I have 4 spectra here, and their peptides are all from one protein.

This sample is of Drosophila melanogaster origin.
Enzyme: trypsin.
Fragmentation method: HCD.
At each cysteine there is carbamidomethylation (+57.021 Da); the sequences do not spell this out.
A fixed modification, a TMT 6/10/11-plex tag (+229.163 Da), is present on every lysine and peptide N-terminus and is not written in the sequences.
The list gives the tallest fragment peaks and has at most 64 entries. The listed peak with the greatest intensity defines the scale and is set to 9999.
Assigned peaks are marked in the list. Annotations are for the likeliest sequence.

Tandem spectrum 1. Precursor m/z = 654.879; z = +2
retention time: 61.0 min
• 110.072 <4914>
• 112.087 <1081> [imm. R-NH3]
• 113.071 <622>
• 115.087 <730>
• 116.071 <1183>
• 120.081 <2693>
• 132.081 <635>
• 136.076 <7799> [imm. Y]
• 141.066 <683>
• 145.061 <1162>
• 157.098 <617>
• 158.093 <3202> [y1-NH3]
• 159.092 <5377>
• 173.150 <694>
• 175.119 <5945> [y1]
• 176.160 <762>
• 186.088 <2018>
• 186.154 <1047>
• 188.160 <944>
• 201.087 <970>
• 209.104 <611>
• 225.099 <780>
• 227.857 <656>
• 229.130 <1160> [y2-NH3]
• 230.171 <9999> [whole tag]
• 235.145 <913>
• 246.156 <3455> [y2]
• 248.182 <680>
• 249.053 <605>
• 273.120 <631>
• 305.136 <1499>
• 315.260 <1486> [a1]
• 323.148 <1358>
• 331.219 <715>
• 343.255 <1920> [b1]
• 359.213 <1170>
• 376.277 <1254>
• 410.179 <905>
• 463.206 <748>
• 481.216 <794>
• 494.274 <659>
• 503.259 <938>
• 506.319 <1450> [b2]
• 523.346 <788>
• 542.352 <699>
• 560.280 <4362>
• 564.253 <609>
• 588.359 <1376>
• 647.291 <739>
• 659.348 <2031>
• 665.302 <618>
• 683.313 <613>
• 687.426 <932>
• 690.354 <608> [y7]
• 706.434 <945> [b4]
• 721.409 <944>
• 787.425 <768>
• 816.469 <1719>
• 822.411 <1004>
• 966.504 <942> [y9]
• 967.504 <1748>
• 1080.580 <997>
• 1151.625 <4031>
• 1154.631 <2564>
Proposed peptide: IYISVNSGAR, 99%

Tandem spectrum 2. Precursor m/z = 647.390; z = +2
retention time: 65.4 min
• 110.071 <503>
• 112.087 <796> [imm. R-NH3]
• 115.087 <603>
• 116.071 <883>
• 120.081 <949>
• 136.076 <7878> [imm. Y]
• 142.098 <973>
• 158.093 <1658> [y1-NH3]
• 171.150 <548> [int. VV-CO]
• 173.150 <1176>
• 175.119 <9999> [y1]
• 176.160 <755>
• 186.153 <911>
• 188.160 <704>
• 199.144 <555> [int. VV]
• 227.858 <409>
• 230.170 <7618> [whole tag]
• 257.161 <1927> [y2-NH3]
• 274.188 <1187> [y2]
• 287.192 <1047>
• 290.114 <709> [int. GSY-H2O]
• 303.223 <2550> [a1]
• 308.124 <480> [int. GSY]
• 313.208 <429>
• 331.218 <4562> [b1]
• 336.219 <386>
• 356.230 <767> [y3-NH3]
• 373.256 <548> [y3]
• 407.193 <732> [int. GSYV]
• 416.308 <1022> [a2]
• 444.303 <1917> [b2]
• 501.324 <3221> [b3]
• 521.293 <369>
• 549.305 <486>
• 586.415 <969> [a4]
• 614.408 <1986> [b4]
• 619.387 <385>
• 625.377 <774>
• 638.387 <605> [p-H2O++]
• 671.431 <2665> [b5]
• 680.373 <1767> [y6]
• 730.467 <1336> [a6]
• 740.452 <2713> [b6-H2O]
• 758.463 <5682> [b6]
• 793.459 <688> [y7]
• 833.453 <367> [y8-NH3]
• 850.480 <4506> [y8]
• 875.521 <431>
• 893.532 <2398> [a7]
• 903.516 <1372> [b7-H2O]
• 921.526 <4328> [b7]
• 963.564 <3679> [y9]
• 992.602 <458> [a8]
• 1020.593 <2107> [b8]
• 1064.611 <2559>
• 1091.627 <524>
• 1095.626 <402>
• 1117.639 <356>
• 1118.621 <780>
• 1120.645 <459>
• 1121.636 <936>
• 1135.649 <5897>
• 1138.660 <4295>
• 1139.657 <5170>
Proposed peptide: TIGIGSYVVR, 99%

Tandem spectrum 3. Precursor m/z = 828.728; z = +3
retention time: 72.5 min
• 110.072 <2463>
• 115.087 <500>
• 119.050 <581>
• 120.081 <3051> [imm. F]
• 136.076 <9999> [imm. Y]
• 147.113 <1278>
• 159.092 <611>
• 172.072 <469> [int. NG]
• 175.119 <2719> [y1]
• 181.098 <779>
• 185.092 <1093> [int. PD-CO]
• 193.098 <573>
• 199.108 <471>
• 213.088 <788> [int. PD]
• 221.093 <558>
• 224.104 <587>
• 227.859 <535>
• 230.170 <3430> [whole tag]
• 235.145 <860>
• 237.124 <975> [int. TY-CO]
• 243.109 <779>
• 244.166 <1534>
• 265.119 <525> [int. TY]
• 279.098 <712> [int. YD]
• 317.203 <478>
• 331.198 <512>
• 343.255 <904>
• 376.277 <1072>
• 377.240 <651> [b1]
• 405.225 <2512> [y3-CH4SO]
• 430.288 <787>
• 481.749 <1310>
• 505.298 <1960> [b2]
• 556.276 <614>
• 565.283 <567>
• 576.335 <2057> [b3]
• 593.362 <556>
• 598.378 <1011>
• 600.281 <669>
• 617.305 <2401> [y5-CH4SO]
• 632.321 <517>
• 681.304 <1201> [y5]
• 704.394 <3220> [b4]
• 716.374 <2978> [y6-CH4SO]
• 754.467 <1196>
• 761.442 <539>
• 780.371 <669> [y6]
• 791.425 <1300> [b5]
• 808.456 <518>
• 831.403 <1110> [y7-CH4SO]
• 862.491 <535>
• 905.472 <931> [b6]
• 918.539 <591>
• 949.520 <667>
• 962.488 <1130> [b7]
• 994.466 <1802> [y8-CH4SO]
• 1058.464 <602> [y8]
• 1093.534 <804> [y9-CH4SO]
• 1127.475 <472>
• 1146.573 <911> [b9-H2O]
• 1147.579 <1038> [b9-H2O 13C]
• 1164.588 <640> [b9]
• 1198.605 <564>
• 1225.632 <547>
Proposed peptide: FQAQSNGTTYVYDVPDM[+15.9949]FR, 99%

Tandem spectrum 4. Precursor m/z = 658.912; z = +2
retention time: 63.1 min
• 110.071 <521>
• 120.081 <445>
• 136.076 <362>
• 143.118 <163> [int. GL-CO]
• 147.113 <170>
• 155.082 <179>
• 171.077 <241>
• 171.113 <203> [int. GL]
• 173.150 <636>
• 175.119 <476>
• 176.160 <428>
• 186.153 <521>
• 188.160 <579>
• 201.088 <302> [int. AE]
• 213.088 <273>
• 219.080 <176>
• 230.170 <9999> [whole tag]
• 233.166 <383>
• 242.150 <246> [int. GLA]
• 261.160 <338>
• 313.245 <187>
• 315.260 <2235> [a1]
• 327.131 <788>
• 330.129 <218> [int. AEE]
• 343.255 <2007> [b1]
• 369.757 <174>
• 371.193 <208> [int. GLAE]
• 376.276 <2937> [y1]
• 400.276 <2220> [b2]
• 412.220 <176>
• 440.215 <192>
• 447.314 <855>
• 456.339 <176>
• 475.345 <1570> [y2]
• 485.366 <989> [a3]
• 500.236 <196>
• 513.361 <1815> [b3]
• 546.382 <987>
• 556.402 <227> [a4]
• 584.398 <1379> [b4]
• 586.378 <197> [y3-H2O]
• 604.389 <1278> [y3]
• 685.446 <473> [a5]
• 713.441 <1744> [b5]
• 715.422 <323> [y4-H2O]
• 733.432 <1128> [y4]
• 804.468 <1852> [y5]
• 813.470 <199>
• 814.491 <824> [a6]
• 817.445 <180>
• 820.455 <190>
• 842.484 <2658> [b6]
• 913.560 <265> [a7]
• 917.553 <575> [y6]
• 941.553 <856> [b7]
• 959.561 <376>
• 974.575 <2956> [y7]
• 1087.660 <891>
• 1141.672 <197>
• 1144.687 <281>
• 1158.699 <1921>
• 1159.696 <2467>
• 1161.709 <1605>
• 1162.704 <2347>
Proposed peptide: IGLAEEVK, 99%

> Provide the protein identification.
Acetyl-CoA carboxylase, isoform A (Acc, A1Z784).